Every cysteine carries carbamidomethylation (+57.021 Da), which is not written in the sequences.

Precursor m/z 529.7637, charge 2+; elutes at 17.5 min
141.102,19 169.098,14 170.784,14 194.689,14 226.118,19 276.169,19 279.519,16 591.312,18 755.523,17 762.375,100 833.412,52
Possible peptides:
1. AGPAGNSVETR [high, 85%]
Mods: none
Monoisotopic mass: 1057.5152 Da
Mass error: -2.3 ppm
Matched intensity: 80%
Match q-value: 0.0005
Protein: Acylamino-acid-releasing enzyme (APEH, P13798)
Organism: Homo sapiens
Measured neutral mass: 1057.513 Da
Peak identities:
int. PA-CO 141.102
int. PA 169.098
b3 226.118
y2 276.169
y5 591.312
y7 762.375
y8 833.412

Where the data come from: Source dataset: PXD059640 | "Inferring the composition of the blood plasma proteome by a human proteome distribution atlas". Organism: Homo sapiens. Cells homogenized with silica beads in PBS; whole lysate separated by SDS-PAGE, lane cut into 10 slices, reduced, alkylated, in-gel trypsin digestion; label-free LC-MS/MS on Q Exactive Plus. Proteins were proteolysed with trypsin. How were the ions fragmented? By HCD.